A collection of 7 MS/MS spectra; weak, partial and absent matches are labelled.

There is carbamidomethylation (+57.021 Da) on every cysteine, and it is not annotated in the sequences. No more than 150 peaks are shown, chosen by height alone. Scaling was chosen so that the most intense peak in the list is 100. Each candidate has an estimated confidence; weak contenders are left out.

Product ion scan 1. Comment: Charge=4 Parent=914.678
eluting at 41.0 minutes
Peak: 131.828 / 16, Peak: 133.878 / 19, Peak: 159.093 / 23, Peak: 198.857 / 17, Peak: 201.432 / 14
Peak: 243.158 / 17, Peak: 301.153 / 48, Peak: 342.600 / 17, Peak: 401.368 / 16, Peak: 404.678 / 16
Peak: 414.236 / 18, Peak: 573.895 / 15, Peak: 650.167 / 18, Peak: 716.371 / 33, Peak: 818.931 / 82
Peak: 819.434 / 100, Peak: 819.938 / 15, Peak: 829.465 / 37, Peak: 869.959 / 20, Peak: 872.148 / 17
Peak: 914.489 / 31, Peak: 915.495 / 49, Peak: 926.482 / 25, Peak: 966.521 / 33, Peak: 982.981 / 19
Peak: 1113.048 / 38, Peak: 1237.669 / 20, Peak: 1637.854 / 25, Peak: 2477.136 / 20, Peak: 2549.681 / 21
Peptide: TAQLSPDNSSSWSANEENTPNTSSALHINTTPQR
Estimated probability: 0.60
Competing matches: none of these, 0.40
Measured neutral mass: 3654.683 Da
What each peak is:
y6: 716.371
y7: 829.465
y8: 966.521
y11: 1237.669
y15 2+: 818.931
y17 2+: 926.482
b3: 301.153
b4: 414.236
W immonium: 159.093
y15 2+ 13C: 819.434
y15 2+ 13C2: 819.938

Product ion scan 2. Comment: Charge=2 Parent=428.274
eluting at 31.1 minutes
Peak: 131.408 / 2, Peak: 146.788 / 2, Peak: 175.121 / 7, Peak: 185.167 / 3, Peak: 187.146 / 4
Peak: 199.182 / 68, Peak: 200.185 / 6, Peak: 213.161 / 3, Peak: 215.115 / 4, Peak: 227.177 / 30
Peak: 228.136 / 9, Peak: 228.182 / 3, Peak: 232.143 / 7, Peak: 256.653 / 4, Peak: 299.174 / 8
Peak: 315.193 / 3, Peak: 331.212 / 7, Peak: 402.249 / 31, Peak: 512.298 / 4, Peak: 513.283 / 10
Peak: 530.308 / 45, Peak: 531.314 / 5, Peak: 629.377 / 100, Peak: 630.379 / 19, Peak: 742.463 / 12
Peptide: LIVQAVGR
Estimated probability: 0.99
Measured neutral mass: 854.533 Da; Stretches of unproven order: none
What each peak is:
y1: 175.121
y2: 232.143
y3: 331.212
y4: 402.249
y5: 530.308
y6: 629.377
y6 2+: 315.193
y7: 742.463
b2: 227.177
y2-NH3: 215.115
y5-NH3: 513.283
a2: 199.182
internal IV-CO: 185.167
internal IV: 213.161
internal VQ: 228.136
internal VQA: 299.174
a2 13C: 200.185
b2 13C: 228.182
y5 13C: 531.314
y6 13C: 630.379

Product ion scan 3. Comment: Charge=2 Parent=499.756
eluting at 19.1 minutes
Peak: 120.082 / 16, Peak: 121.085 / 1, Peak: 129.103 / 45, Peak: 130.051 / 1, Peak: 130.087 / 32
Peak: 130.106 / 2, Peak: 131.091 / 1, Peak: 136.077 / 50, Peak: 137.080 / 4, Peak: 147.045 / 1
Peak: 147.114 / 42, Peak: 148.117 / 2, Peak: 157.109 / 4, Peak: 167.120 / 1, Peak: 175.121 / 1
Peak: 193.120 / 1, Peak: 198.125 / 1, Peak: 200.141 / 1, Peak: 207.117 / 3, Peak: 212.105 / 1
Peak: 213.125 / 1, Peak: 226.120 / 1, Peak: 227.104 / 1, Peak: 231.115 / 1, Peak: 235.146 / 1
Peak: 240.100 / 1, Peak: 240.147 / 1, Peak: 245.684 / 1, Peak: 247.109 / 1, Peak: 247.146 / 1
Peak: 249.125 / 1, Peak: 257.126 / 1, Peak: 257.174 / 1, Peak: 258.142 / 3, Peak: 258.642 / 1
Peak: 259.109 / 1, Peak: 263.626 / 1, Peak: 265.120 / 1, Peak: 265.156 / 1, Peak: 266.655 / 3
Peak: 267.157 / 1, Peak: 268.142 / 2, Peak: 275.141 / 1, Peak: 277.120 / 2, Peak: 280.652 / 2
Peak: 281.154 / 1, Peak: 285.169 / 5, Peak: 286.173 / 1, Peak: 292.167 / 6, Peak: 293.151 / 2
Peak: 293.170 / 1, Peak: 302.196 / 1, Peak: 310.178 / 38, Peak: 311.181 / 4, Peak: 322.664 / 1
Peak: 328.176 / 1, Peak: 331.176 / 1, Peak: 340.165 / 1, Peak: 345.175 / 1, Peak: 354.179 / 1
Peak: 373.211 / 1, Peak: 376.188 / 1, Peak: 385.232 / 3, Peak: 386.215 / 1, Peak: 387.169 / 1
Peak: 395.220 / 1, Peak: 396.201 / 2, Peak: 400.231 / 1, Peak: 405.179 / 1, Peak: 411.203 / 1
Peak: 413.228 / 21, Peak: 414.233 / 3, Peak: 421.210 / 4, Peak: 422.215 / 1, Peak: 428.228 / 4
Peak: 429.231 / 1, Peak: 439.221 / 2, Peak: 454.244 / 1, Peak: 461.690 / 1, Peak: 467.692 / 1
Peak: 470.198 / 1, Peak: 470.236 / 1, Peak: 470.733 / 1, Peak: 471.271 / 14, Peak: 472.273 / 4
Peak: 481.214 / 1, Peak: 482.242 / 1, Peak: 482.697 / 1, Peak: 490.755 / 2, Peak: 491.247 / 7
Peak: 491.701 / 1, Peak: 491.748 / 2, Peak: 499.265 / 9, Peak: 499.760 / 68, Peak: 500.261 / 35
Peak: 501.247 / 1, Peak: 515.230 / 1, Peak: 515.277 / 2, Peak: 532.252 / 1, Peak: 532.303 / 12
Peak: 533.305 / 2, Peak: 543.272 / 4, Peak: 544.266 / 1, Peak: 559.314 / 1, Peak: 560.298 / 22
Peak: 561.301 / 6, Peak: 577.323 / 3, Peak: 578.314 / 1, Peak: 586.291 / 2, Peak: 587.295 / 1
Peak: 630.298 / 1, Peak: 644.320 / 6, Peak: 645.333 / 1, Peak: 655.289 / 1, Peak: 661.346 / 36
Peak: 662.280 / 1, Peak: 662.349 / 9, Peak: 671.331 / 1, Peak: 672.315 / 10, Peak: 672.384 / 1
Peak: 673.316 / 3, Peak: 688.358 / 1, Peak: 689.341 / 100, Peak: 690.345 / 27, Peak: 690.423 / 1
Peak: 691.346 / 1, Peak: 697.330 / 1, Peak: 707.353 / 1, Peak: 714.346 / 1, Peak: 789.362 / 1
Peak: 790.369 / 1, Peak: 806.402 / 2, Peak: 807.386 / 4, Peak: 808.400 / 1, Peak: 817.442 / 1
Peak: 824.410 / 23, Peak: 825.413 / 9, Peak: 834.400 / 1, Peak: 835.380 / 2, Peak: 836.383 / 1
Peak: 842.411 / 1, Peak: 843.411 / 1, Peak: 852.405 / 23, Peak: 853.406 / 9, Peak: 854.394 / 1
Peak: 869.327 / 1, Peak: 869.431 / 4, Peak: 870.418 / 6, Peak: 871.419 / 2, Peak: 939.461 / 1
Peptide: RQQFEYK
Estimated probability: 0.99
Measured neutral mass: 997.497 Da; Stretches of unproven order: none
What each peak is:
y1: 147.114
y2: 310.178
y3: 439.221
y4: 586.291
y5: 714.346
y6: 842.411
b2: 285.169
b3: 413.228
b4: 560.298
b4 2+: 280.652
b5: 689.341
b5 2+: 345.175
b6: 852.405
y1-H2O: 129.103
y1-NH3: 130.087
y2-H2O: 292.167
y2-NH3: 293.151
y3-H2O: 421.210
y5-NH3: 697.330
b2-NH3: 268.142
b3-H2O: 395.220
b3-NH3: 396.201
b4-NH3: 543.272
b5-H2O: 671.331
b5-NH3: 672.315
b6-H2O: 834.400
b6-NH3: 835.380
a2: 257.174
a3: 385.232
a4: 532.303
a5: 661.346
a6: 824.410
p-H2O 2+: 490.755
p-NH3 2+: 491.247
p 2+: 499.760
internal FE-CO: 249.125
internal QQ: 257.126
internal FE-H2O: 259.109
internal FE: 277.120
internal QFE-H2O: 387.169
internal QFE: 405.179
F immonium: 120.082
Y immonium: 136.077
F immonium 13C: 121.085
y1-H2O 13C: 130.106
y1-NH3 13C: 131.091
Y immonium 13C: 137.080
y1 13C: 148.117
b4 2+ 13C: 281.154
b2 13C: 286.173
y2-H2O 13C: 293.170
y2 13C: 311.181
b3 13C: 414.233
y3-H2O 13C: 422.215
p-NH3 2+ 13C: 491.748
p 2+ 13C: 500.261
a4 13C: 533.305
b4 13C: 561.301
y4 13C: 587.295
a5 13C: 662.349
b5-NH3 13C: 673.316
b5 13C: 690.345
b5 13C2: 691.346
a6 13C: 825.413
b6-NH3 13C: 836.383
y6 13C: 843.411
b6 13C: 853.406

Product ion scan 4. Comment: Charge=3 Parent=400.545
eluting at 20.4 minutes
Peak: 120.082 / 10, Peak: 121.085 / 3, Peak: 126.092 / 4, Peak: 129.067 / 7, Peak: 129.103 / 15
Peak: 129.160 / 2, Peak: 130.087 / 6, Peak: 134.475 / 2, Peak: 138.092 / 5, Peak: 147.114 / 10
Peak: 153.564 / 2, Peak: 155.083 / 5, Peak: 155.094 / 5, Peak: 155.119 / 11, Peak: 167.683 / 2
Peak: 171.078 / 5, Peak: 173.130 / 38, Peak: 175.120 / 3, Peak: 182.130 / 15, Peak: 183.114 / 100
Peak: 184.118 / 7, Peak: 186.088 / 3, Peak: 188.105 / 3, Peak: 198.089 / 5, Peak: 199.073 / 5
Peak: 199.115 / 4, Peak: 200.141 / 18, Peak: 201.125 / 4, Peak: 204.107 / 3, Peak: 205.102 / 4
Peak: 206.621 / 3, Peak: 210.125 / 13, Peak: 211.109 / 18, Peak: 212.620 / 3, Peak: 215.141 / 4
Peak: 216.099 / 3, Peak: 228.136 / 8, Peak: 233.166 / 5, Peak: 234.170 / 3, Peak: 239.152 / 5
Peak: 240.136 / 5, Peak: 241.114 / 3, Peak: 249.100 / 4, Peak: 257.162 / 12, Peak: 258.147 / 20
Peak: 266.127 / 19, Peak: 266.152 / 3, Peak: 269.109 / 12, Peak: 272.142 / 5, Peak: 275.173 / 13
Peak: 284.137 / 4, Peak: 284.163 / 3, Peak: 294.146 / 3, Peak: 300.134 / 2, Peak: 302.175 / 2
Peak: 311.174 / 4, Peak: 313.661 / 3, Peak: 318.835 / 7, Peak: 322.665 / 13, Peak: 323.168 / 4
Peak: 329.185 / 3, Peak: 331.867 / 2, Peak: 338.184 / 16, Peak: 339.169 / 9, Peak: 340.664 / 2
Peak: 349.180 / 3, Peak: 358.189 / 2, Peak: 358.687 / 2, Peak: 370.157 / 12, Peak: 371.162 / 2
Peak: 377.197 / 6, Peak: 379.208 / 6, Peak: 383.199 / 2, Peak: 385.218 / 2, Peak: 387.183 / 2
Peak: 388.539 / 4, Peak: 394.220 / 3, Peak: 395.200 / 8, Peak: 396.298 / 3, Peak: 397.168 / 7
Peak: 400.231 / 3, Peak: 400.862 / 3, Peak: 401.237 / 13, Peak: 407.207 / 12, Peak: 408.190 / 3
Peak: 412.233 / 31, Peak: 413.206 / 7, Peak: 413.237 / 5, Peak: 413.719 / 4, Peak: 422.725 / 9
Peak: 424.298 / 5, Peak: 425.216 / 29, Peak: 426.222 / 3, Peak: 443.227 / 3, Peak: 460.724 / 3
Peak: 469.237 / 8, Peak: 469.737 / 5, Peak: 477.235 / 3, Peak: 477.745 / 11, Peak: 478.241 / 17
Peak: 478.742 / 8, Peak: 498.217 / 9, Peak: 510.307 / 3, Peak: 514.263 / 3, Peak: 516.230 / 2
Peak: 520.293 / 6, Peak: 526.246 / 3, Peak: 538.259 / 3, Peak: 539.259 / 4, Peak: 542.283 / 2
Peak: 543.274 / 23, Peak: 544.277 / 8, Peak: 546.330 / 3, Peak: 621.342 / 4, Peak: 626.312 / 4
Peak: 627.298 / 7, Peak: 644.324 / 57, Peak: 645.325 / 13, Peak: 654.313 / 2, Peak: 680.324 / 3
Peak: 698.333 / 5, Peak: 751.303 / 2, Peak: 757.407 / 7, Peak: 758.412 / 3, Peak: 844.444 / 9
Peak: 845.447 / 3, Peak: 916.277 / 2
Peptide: QVQSLTMHQK
Estimated probability: 0.99
Measured neutral mass: 1198.613 Da; Stretches of unproven order: Q1-V2
What each peak is:
y1: 147.114
y2: 275.173
y2 2+: 138.092
y3: 412.233
y3 2+: 206.621
y4: 543.274
y4 2+: 272.142
y5: 644.324
y5 2+: 322.665
y6: 757.407
y6 2+: 379.208
y7: 844.444
y7 2+: 422.725
b2: 228.136
b4: 443.227
y1-H2O: 129.103
y1-NH3: 130.087
y2-H2O: 257.162
y2-NH3: 258.147
y3-H2O: 394.220
y4-NH3: 526.246
y5-H2O: 626.312
y5-NH3: 627.298
y5-H2O 2+: 313.661
y7-H2O 2+: 413.719
y8-H2O 2+: 477.745
y8-NH3 2+: 478.241
b2-H2O: 210.125
b2-NH3: 211.109
b3-H2O: 338.184
b3-NH3: 339.169
b4-H2O: 425.216
a2: 200.141
internal SL-CO: 173.130
internal SL-H2O: 183.114
internal QS-CO: 188.105
internal QS-H2O: 198.089
internal SL: 201.125
internal LT: 215.141
internal QS: 216.099
internal MH-CO: 241.114
internal HQ: 266.127
internal MH: 269.109
internal SLT-H2O: 284.163
internal SLT: 302.175
internal QSL-H2O: 311.174
internal QSL: 329.185
internal TMH: 370.157
internal MHQ: 397.168
internal TMHQ: 498.217
internal SL-H2O 13C: 184.118
y5 2+ 13C: 323.168
internal TMH 13C: 371.162
y3 13C: 413.237
b4-H2O 13C: 426.222
y8-NH3 2+ 13C: 478.742
y4 13C: 544.277
y5 13C: 645.325
y6 13C: 758.412
y7 13C: 845.447

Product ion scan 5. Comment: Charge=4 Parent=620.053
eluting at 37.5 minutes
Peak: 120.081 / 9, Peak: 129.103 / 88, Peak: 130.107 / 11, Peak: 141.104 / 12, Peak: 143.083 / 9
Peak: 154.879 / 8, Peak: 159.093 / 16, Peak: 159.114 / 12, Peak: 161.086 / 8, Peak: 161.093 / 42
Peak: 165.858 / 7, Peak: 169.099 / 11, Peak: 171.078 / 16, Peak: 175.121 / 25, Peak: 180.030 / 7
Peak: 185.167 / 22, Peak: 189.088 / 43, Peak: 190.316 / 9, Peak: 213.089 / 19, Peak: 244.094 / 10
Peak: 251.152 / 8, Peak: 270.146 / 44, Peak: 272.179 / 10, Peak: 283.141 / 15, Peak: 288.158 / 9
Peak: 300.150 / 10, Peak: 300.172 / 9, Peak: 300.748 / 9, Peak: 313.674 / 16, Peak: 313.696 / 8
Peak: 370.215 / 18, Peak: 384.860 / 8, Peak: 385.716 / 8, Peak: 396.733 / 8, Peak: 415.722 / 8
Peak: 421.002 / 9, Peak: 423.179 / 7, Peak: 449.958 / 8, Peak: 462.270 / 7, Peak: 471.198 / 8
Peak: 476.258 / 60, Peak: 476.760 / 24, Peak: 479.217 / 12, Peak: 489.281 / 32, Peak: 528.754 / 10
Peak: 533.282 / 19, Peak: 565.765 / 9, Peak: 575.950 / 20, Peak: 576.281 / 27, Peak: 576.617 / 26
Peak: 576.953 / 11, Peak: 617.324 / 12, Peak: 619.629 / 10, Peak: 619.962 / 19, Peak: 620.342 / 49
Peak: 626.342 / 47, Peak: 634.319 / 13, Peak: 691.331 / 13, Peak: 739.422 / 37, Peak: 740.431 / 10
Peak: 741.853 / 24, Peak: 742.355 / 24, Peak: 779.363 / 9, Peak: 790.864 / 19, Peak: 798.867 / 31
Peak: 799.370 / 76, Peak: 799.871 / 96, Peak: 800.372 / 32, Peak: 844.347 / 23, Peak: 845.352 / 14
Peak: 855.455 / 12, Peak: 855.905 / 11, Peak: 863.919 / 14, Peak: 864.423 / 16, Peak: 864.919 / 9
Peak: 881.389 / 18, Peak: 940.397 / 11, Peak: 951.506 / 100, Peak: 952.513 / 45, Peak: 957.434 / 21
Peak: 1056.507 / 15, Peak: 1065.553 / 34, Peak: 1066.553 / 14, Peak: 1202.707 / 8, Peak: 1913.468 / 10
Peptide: TSVIWYHNENPANPDIHNTVR
Estimated probability: 0.99
Measured neutral mass: 2476.183 Da; Stretches of unproven order: T1-S2, I4-Y6, H7-E9, P11-A12, P14-D15, N18-V20
What each peak is:
y1: 175.121
y4: 489.281
y5: 626.342
y5 2+: 313.674
y6: 739.422
y6 2+: 370.215
y8: 951.506
y8 2+: 476.258
y9: 1065.553
y9 2+: 533.282
y11 2+: 617.324
y15 2+: 864.423
b2: 189.088
b3: 288.158
b9 2+: 565.765
y15-NH3 2+: 855.905
b2-H2O: 171.078
b3-H2O: 270.146
a2: 161.093
internal PA-CO: 141.104
internal PA: 169.099
internal PD: 213.089
internal NE: 244.094
internal IH: 251.152
internal IW-CO: 272.179
internal NPA: 283.141
internal IW: 300.172
W immonium: 159.093
y8 2+ 13C: 476.760
y6 13C: 740.431
y15 2+ 13C: 864.919
y8 13C: 952.513
y9 13C: 1066.553

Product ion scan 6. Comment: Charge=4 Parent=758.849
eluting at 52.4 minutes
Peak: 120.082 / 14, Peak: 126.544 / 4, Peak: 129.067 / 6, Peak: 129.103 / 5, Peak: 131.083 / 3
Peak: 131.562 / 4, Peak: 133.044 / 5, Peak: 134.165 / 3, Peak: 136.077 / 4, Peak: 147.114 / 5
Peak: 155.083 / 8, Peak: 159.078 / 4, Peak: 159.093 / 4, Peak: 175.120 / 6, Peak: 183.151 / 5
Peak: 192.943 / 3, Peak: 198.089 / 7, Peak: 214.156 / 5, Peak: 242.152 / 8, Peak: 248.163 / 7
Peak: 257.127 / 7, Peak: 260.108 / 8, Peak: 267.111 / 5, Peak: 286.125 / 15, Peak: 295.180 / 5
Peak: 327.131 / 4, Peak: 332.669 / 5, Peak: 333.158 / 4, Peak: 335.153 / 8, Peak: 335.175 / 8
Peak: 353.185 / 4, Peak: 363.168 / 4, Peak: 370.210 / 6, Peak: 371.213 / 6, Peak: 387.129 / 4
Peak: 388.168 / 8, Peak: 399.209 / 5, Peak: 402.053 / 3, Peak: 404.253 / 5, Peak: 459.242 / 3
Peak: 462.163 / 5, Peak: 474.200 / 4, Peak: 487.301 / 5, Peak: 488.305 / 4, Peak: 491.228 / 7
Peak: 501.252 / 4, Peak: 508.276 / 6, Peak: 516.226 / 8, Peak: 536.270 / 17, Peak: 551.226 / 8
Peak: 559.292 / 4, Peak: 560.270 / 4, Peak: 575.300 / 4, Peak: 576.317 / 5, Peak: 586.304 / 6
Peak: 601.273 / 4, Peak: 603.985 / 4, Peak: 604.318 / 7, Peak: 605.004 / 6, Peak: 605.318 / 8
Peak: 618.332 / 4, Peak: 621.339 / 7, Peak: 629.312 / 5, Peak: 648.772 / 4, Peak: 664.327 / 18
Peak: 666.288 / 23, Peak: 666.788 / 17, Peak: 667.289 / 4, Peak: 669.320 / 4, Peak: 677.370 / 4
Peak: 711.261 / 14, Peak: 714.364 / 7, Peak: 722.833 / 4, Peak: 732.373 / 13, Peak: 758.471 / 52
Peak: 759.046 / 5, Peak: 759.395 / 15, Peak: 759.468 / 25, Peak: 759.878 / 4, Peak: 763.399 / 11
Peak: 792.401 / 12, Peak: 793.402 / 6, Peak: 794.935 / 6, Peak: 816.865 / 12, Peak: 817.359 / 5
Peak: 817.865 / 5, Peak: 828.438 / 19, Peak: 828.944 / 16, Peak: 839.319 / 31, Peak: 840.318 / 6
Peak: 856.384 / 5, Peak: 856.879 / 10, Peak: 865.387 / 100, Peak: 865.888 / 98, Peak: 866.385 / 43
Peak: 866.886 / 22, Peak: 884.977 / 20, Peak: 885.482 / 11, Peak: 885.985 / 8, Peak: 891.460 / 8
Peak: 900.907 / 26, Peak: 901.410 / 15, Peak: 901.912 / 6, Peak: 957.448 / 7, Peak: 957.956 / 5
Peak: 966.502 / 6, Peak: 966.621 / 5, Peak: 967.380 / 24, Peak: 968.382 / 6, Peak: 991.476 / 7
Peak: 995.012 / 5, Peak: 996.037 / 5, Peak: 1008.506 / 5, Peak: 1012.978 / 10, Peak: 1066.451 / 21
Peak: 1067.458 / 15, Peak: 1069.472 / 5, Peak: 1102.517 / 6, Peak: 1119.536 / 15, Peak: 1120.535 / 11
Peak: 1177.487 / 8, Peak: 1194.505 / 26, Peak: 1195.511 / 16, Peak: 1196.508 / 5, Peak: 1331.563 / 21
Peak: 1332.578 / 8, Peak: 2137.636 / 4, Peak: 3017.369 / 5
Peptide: GTGFQIQMQQLAPGMIHQVQGACSECR
Estimated probability: 0.90
Measured neutral mass: 3031.367 Da; Stretches of unproven order: G1-T2, G3-F4, M8-Q9, G14-M15, G21-A22, S24-E25
What each peak is:
y1: 175.120
y2: 335.153
y4: 551.226
y5: 711.261
y7: 839.319
y8: 967.380
y9: 1066.451
y10: 1194.505
y11: 1331.563
y11 2+: 666.288
y12 2+: 722.833
y14 2+: 816.865
y15 2+: 865.387
y16 2+: 900.907
y17 2+: 957.448
b2: 159.078
b4: 363.168
b5: 491.228
b6: 604.318
b7: 732.373
b9: 991.476
b10: 1119.536
y4-H2O 2+: 267.111
y10-NH3: 1177.487
y15-H2O 2+: 856.384
y15-NH3 2+: 856.879
y18-NH3 2+: 1012.978
b3-H2O: 198.089
b5-NH3: 474.200
b6-H2O: 586.304
b7-H2O: 714.364
b10-NH3: 1102.517
a2: 131.083
a4: 335.175
a6: 576.317
internal GA: 129.067
internal PG: 155.083
internal QI-CO: 214.156
internal QI: 242.152
internal QQ: 257.127
internal QM: 260.108
internal PGM: 286.125
internal GFQ: 333.158
internal QIQ: 370.210
internal QMQ: 388.168
internal PGMI: 399.209
internal QIQM: 501.252
internal QMQQ: 516.226
internal PGMIH: 536.270
internal PGMIHQ: 664.327
F immonium: 120.082
C(cam) immonium: 133.044
y11 2+ 13C: 666.788
y11 2+ 13C2: 667.289
y7 13C: 840.318
y15 2+ 13C: 865.888
y15 2+ 13C2: 866.385
y15 2+ 13C3: 866.886
y16 2+ 13C: 901.410
y16 2+ 13C2: 901.912
y17 2+ 13C: 957.956
y8 13C: 968.382
y9 13C: 1067.458
b10 13C: 1120.535
y10 13C: 1195.511
y10 13C2: 1196.508

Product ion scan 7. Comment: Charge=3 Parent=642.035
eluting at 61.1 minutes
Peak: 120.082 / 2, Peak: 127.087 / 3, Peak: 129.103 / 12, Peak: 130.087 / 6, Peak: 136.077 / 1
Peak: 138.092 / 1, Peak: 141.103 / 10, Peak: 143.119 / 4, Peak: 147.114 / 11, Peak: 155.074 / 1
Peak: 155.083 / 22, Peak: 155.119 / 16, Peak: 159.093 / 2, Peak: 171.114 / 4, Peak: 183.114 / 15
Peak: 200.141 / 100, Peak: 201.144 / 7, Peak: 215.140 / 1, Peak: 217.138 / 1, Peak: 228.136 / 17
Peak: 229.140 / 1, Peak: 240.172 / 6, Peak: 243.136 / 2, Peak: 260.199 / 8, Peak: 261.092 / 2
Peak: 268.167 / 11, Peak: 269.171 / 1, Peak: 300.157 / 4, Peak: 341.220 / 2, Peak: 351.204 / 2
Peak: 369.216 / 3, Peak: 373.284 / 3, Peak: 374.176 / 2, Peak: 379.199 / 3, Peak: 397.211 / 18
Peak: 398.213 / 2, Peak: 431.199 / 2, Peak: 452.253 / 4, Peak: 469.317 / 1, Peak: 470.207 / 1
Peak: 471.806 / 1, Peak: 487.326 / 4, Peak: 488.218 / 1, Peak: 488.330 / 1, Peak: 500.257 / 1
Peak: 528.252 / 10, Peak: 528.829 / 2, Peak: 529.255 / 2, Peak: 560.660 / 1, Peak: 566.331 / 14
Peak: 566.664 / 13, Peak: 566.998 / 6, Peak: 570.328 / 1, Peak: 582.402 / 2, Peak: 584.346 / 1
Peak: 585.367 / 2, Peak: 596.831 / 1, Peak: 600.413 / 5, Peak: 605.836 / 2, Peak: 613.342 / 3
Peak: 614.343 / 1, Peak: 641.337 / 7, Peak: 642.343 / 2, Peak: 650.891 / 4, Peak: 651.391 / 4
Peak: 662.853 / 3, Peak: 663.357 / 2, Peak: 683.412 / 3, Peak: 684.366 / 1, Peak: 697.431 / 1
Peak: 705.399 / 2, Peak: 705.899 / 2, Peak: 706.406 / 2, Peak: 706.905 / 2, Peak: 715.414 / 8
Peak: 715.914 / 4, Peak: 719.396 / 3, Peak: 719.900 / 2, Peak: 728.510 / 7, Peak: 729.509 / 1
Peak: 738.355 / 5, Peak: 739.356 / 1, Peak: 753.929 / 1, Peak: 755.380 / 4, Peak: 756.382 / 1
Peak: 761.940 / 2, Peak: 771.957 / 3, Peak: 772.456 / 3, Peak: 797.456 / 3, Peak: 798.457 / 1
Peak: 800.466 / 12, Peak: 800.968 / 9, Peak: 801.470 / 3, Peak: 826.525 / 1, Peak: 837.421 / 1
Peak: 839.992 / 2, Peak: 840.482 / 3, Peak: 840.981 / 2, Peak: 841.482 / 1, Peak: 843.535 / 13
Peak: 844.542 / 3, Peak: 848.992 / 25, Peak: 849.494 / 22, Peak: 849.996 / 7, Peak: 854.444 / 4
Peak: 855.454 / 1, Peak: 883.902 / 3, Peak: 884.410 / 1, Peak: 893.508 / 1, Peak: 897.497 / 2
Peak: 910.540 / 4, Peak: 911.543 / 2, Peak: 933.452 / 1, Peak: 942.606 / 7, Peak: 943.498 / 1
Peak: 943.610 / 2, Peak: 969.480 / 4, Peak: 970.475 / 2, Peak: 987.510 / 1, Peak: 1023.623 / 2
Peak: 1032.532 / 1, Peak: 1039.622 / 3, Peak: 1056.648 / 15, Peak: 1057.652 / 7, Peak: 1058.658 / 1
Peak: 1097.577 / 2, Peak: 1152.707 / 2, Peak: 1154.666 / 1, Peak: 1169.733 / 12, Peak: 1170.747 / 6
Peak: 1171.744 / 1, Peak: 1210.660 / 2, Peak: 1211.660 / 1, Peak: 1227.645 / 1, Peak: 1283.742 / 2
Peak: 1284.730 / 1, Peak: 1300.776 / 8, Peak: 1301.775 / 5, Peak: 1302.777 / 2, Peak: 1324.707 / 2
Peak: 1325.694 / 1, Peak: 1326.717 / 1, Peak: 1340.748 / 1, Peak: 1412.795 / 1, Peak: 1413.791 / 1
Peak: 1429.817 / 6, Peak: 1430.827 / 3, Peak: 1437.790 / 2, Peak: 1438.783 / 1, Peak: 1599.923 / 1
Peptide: NIPGIEMLNVDKLNLLK
Estimated probability: 0.99
Measured neutral mass: 1923.083 Da; Stretches of unproven order: N1-I2
What each peak is:
y1: 147.114
y2: 260.199
y3: 373.284
y4: 487.326
y5: 600.413
y6: 728.510
y7: 843.535
y8: 942.606
y8 2+: 471.806
y9: 1056.648
y9 2+: 528.829
y10: 1169.733
y10 2+: 585.367
y11: 1300.776
y11 2+: 650.891
y12: 1429.817
y12 2+: 715.414
y13 2+: 771.957
y14: 1599.923
y14 2+: 800.466
y15 2+: 848.992
y15 3+: 566.331
b2: 228.136
b7: 755.380
b12: 1324.707
b12 2+: 662.853
b13: 1437.790
b13 2+: 719.396
y1-H2O: 129.103
y1-NH3: 130.087
y4-H2O: 469.317
y9-NH3: 1039.622
y10-NH3: 1152.707
y11-NH3: 1283.742
y12-NH3: 1412.795
y12-H2O 2+: 706.406
y15-H2O 2+: 839.992
y15-NH3 2+: 840.482
b7-NH3: 738.355
a2: 200.141
internal PG-CO: 127.087
internal GI-CO: 143.119
internal PG: 155.083
internal GI: 171.114
internal IE-CO: 215.140
internal IE: 243.136
internal EM: 261.092
internal IPG: 268.167
internal GIE: 300.157
internal LNL: 341.220
internal IEM: 374.176
internal PGIE: 397.211
internal GIEM: 431.199
internal EMLN: 488.218
internal PGIEM: 528.252
internal PGIEML: 641.337
a2 13C: 201.144
b2 13C: 229.140
internal IPG 13C: 269.171
internal PGIE 13C: 398.213
y4 13C: 488.330
internal PGIEM 13C: 529.255
y15 3+ 13C: 566.664
y15 3+ 13C2: 566.998
internal PGIEML 13C: 642.343
y11 2+ 13C: 651.391
b12 2+ 13C: 663.357
y12-H2O 2+ 13C: 706.905
y12 2+ 13C: 715.914
b13 2+ 13C: 719.900
y6 13C: 729.509
b7-NH3 13C: 739.356
b7 13C: 756.382
y13 2+ 13C: 772.456
y14 2+ 13C: 800.968
y14 2+ 13C2: 801.470
y15-NH3 2+ 13C: 840.981
y15-NH3 2+ 13C2: 841.482
y7 13C: 844.542
y15 2+ 13C: 849.494
y15 2+ 13C2: 849.996
y8 13C: 943.610
y9 13C: 1057.652
y9 13C2: 1058.658
y11 13C: 1301.775
y11 13C2: 1302.777
y12-NH3 13C: 1413.791
y12 13C: 1430.827
b13 13C: 1438.783

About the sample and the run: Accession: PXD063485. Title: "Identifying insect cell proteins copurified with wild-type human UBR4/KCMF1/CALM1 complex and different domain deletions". The sample under study is from Trichoplusia ni. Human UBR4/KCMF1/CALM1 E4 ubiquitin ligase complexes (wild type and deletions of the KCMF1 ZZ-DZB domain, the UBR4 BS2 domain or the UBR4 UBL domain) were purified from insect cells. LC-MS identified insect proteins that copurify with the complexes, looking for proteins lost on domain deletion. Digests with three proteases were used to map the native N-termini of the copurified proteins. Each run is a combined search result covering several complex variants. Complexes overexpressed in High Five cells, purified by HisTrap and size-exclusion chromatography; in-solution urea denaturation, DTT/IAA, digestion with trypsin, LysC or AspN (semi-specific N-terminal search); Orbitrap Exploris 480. Sample conditions: strain: High Five cells; material: purified recombinant human UBR4/KCMF1/CALM1 complex with copurified insect proteins; extract: HisTrap affinity and size-exclusion purification. The protease here was trypsin. The peptide ions were fragmented by HCD; the mass spectrometer was Orbitrap Exploris 480.